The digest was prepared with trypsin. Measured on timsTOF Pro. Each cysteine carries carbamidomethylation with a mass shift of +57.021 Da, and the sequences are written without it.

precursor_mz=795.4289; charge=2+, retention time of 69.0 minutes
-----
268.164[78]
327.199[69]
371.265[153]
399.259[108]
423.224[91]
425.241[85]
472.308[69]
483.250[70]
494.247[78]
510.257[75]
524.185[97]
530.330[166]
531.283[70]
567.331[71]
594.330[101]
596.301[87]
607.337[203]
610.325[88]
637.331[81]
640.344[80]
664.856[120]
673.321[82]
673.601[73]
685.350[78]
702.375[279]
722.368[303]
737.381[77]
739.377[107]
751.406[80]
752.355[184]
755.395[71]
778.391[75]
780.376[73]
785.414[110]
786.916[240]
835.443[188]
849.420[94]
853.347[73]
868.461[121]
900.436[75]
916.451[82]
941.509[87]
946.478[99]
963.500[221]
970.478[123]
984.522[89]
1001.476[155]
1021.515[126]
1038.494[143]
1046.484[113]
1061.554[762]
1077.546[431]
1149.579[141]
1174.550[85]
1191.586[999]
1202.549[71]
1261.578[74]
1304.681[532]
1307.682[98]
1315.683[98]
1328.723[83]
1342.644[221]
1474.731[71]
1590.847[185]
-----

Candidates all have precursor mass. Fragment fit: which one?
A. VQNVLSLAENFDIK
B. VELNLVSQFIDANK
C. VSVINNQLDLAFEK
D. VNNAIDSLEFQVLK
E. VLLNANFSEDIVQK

Answer: C, VSVINNQLDLAFEK. b and y ions with a match: 0 for A, 2 for B, 12 for C, 0 for D and 2 for E.

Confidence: firm
Peak assignments:
1191.59	y10
1304.68	y11
1077.55	y9
722.37	y6
702.38	y12^2
786.92	precursor-NH3^2
963.50	y8
607.34	y5
835.44	y7
371.27	a4
399.26	b4
946.48	y8-NH3
423.22	y3
610.33	b6-NH3
596.30	y10^2
1174.55	y10-NH3
494.25	y4
268.16	b3-H2O
737.38	b7-H2O
755.40	b7
327.20	internal-VIN